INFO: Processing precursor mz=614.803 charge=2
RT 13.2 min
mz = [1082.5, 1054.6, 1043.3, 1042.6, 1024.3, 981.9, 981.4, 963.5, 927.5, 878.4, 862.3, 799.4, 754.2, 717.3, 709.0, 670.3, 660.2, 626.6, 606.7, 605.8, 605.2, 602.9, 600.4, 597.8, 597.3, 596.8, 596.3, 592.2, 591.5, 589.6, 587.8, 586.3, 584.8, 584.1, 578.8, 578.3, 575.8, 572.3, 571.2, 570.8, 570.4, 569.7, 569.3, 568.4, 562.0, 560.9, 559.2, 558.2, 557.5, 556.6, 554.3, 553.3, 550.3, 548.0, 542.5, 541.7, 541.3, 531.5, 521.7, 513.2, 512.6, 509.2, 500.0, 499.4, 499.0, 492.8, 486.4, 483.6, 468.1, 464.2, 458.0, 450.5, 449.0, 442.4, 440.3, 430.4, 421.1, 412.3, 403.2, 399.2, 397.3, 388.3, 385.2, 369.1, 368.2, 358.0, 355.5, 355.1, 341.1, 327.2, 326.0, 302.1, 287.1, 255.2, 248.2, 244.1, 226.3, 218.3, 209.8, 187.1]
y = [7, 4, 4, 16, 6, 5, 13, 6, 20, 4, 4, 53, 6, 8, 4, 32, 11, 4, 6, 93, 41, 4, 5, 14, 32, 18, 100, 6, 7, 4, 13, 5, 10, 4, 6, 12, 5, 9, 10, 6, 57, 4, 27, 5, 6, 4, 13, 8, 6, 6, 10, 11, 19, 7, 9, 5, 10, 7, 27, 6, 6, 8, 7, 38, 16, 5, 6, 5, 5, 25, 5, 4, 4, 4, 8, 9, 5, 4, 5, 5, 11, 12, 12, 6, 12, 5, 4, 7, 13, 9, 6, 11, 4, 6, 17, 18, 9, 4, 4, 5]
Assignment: SVDKETGYTTK (99%)
Molecular formula: C52H85N13O21 | Theoretical neutral mass: 1227.5983 Da | Bonds covered: 8 of 10 | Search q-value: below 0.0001 | From protein: RGS domain-containing protein (AB1Y20_021435, A0AB34JM30) | Protein positions: 278-288 | Organism: Prymnesium parvum | Neutral mass: 1227.591 Da
Fragment annotation: 187.1 (b2), 248.2 (y2), 302.1 (b3), 412.3 (b4-H2O), 464.2 (y8++), 521.7 (y9++), 541.3 (b5-H2O), 559.2 (b5), 569.3 (y5), 605.8 (precursor-H2O++), 660.2 (b6), 670.3 (y6), 717.3 (b7), 799.4 (y7), 862.3 (b8-H2O), 927.5 (y8), 963.5 (b9-H2O), 981.4 (b9), 1042.6 (y9), 1082.5 (b10)

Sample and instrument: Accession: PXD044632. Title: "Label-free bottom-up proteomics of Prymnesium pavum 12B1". This one is from Prymnesium parvum. Experimental condition: strain: 12B1; material: lyophilized cell pellet; extract: tryptic peptides (urea/SDS lysate). The peptides result from digestion with trypsin. Precursors were fragmented using CID; instrument: Orbitrap Fusion. Expect fragment mass errors of up to 0.5 m/z.